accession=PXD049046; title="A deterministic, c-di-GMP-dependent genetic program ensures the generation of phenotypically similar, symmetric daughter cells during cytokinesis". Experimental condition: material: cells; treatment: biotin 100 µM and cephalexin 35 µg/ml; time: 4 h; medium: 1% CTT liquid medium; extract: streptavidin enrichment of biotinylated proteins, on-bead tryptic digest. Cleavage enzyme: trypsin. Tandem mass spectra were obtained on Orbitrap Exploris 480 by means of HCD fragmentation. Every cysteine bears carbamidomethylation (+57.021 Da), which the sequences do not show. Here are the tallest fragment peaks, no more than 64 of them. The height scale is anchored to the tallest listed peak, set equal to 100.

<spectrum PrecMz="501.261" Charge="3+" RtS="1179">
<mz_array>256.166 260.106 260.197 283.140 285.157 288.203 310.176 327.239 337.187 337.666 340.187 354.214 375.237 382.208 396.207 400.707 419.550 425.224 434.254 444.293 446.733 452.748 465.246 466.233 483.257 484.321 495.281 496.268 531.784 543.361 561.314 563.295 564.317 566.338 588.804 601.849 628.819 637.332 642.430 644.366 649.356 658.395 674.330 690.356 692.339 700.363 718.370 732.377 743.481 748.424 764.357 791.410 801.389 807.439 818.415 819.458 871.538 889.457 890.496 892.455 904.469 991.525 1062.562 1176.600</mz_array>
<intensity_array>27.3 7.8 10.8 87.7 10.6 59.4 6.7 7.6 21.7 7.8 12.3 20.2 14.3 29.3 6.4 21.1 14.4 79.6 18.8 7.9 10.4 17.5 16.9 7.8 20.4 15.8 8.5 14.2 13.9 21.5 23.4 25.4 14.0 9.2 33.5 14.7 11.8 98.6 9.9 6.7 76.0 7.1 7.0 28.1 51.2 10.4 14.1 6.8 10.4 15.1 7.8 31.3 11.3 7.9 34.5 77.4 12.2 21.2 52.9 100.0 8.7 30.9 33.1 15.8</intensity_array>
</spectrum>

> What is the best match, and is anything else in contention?
DLPNAVTVEEMRK [confident]

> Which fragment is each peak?
int. PNA	283.140
int. NAV	285.157
y5-18(2+)	337.666
int. PNAV	382.208
y6(2+)	396.207
y11(3+)	425.224
y3	434.254
y7(2+)	446.733
int. PNAVT	483.257
y8(2+)	496.268
y9(2+)	531.784
y4	563.295
y10(2+)	588.804
y11-17(2+)	628.819
y11(2+)	637.332
y5-18	674.330
y5	692.339
y6	791.410
y7	892.455
y8	991.525
y9	1062.562
y10	1176.600